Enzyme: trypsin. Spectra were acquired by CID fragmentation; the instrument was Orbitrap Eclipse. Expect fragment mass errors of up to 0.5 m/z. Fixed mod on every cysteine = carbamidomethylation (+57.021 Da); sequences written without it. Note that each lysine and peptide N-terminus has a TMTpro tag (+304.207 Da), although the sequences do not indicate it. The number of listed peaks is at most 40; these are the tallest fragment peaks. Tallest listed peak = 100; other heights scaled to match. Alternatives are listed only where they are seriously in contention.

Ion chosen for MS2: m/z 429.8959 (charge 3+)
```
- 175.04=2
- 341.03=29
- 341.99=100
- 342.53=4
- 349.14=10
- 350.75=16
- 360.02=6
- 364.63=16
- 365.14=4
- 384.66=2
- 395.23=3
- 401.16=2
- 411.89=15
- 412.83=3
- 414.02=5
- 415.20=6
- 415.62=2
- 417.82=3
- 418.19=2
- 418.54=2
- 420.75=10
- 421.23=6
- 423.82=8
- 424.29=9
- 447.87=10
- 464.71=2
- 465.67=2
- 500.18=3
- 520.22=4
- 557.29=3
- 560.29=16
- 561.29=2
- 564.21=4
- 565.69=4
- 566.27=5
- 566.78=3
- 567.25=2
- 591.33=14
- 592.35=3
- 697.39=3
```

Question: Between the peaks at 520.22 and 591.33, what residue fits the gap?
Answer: Between the peaks lies a gap of 71.11, matching alanine (A), for which the residue mass is 71.04.

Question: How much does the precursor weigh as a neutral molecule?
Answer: First m/z − 1.00728, then × 3: 1286.666 Da.

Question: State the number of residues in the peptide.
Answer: The peptide is 9 residues long.

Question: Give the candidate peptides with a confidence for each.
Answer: SQAHEAANR
Chance of being right: 0.99

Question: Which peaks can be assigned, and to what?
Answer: 175.04 [y1] | 360.02 [y3] | 560.29 [y5] | 697.39 [y6] | 349.14 [y6^2] | 384.66 [y7^2] | 520.22 [b2] | 591.33 [b3] | 364.63 [b4^2] | 464.71 [b6^2] | 500.18 [b7^2] | 557.29 [b8^2] | 341.99 [y3-18] | 424.29 [p-18^3] | 561.29 [y5 isotope] | 592.35 [b3 isotope]

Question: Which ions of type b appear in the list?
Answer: b2, b3, b4, b6, b7 and b8.

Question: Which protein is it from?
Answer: histidine kinase (KY5_5560c, A0A291QG90), residues 342 to 350.

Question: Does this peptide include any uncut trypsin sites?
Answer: No.

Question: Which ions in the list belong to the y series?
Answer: y1, y3, y5, y6 and y7.